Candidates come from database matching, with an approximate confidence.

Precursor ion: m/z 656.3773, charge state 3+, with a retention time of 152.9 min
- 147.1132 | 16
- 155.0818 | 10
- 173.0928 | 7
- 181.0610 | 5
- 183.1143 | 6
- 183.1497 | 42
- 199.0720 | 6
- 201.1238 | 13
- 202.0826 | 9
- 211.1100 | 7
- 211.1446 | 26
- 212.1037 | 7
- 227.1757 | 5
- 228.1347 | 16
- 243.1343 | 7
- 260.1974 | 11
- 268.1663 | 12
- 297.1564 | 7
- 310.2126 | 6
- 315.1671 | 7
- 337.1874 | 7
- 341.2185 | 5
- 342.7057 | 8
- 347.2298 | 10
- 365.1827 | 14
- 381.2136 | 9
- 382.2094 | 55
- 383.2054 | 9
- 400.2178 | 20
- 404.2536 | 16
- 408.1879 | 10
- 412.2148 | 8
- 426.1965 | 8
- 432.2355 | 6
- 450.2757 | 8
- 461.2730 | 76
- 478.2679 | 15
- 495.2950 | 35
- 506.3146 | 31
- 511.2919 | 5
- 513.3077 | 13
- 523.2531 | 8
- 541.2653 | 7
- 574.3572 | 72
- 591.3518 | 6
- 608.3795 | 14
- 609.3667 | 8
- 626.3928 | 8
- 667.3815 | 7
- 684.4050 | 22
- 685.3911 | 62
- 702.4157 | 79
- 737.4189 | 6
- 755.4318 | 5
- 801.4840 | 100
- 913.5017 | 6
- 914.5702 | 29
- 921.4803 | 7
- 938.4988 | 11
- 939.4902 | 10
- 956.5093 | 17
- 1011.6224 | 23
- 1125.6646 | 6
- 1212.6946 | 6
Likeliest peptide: EVK[+43.0058]LLESGGPLVQLGGSLK
ID confidence: high, 85%
Formula: C87H151N23O28; Mass error: +0.1 ppm; Intensity explained: 84%; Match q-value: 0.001; Stretches of unproven order: E1-K3
Explained peaks:
801.48	y8
702.42	y7
461.27	y5
574.36	y6
685.39	y7-NH3
382.21	b3-H2O
183.15	internal PL-CO
495.30	b4-H2O
506.31	y10²⁺
914.57	y9
211.14	internal PL
1011.62	y10
684.41	y7-H2O
400.22	b3
956.51	b9
404.25	y4
228.13	internal VQ
147.11	y1
608.38	b5-H2O
513.31	b4
201.12	a2
268.17	internal GPL
938.50	b9-H2O
260.20	y2
155.08	internal GP
347.23	y3
202.08	internal SGG
609.37	b5-NH3
626.39	b5
342.71	y7-H2O²⁺
211.11	b2-H2O
212.10	internal GGP
315.17	internal LGGS
243.13	internal LE
1125.66	y12
737.42	b6-H2O
1212.69	y13
310.21	internal PLV
341.22	internal LVQ
755.43	b6
227.18	internal LL

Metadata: Enzyme used for proteolysis: trypsin. The instrument was Q Exactive HF, and the fragmentation method was HCD.